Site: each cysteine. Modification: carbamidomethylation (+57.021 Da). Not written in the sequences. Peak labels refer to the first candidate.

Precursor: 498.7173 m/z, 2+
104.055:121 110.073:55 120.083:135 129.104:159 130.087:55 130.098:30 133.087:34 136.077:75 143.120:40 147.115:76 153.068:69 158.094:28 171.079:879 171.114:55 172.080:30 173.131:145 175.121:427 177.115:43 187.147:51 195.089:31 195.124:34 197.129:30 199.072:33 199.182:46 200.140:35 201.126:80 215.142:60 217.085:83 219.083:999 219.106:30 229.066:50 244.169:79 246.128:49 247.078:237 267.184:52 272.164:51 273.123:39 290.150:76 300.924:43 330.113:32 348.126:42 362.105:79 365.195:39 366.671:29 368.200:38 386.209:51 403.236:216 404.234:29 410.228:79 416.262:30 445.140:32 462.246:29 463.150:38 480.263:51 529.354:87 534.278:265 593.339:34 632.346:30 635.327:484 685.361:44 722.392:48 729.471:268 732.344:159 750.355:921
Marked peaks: 175.121 (y1 +R); 290.150 (y2 +D); 403.236 (y3 +L); 534.278 (y4 +M); 635.327 (y5 +T); 750.355 (y6 +D); 247.078 (b2 +DM); 362.105 (b3 +D); 158.094 (y1-NH3); 273.123 (y2-NH3); 386.209 (y3-NH3); 732.344 (y6-H2O); 229.066 (b2-H2O); 445.140 (b4-H2O); 219.083 (a2); 199.072 (internal-DT-H2O); 217.085 (internal-DT); 330.113 (internal-MDT-H2O); 348.126 (internal-MDT); 104.055 (imm M)
Top candidate: DMDTMLDR - 0.99
Elemental formula: C38H65N11O16S2
Precursor mass error: +14.9 ppm
Share of listed intensity explained: 56%
Species: Carnobacterium maltaromaticum
Order taken from the database: D1-M2

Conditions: Experimental condition: material: bacterial cells; medium: meat simulation medium; time: exponential growth phase. Proteolysis was carried out with trypsin. MS/MS on Q Exactive HF-X, fragmentation by HCD.